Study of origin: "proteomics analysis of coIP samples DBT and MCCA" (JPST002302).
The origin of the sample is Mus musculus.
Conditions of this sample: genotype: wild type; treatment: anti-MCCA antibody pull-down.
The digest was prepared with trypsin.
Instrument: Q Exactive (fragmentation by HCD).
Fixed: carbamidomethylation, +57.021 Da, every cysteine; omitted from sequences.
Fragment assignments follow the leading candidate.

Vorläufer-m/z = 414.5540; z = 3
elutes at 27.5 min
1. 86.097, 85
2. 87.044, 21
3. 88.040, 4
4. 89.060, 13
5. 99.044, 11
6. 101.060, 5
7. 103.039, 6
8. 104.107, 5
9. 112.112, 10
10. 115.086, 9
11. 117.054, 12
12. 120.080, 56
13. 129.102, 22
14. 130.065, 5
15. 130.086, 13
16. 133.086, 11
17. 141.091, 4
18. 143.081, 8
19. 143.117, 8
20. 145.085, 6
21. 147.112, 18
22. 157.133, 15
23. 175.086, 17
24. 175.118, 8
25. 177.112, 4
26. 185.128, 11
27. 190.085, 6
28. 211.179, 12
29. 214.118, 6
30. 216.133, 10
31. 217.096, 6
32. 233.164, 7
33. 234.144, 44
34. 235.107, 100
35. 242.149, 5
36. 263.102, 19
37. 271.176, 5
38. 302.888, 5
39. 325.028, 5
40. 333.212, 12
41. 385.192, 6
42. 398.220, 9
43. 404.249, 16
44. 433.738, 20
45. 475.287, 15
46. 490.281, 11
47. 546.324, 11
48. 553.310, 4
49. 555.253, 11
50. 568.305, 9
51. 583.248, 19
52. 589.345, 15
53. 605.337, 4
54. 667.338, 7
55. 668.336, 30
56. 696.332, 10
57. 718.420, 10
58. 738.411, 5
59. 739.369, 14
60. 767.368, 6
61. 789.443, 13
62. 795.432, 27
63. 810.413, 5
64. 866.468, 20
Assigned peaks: nothing assigned
Sequences that fit: no confident match
Observed mass: 1240.640 Da